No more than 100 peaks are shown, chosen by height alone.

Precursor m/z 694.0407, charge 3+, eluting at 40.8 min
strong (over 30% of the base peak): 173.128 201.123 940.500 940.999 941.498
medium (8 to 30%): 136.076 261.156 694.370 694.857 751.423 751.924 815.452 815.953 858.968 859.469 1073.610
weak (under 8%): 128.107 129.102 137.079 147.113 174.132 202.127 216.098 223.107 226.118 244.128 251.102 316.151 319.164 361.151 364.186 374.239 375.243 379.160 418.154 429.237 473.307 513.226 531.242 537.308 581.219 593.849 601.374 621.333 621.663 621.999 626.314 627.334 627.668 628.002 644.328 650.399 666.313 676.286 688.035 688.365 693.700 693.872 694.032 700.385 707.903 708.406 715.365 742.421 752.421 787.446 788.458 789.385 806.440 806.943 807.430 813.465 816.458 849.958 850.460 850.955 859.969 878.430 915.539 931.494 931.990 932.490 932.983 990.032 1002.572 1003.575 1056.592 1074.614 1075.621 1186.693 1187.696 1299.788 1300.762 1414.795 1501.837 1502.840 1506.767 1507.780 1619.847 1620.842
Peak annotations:
129.102 → y1-H2O
136.076 → imm. Y
137.079 → imm. Y isotope
147.113 → y1
173.128 → a2
174.132 → a2 isotope
201.123 → b2
202.127 → b2 isotope
216.098 → internal-SQ
223.107 → internal-YS-CO
244.128 → y2-NH3
251.102 → internal-YS
261.156 → y2
316.151 → internal-SDL
361.151 → internal-YSQ-H2O
364.186 → b3
374.239 → y3
375.243 → y3 isotope
379.160 → internal-YSQ
418.154 → internal-SQSD
429.237 → internal-SDLI
473.307 → y4
537.308 → y9^2+
593.849 → y10^2+
627.334 → y16^3+
627.668 → y16^3+ isotope
628.002 → y16^3+ 2nd isotope
666.313 → b6
688.035 → precursor-H2O^3+
688.365 → precursor-NH3^3+
707.903 → y12^2+
708.406 → y12^2+ isotope
742.421 → y13-H2O^2+
751.423 → y13^2+
751.924 → y13^2+ isotope
752.421 → y13^2+ 2nd isotope
787.446 → y6
806.440 → y14-H2O^2+
806.943 → y14-NH3^2+
815.452 → y14^2+
815.953 → y14^2+ isotope
816.458 → y14^2+ 2nd isotope
849.958 → y15-H2O^2+
850.460 → y15-NH3^2+
850.955 → y15-NH3^2+ isotope
858.968 → y15^2+
859.469 → y15^2+ isotope
859.969 → y15^2+ 2nd isotope
915.539 → y7
931.494 → y16-H2O^2+
931.990 → y16-NH3^2+
932.490 → y16-NH3^2+ isotope
932.983 → y16-NH3^2+ 2nd isotope
940.500 → y16^2+
940.999 → y16^2+ isotope
941.498 → y16^2+ 2nd isotope
990.032 → y17^2+
1002.572 → y8
1003.575 → y8 isotope
1056.592 → y9-NH3
1073.610 → y9
1074.614 → y9 isotope
1075.621 → y9 2nd isotope
1186.693 → y10
1187.696 → y10 isotope
1299.788 → y11
1414.795 → y12
1501.837 → y13
1502.840 → y13 isotope
Match: TVYSQSDLIASKWQVLNK (high, 99%)
Modified residues: none
Molecular formula: C94H150N24O29
Monoisotopic mass: 2079.1001 Da
Intensity explained: 90%
Cleavages seen: 16 of 17
Observed mass: 2079.100 Da

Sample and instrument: Conditions of this sample: run type: standard. Peptide fragmentation: HCD. Sample: chemically synthesised peptides.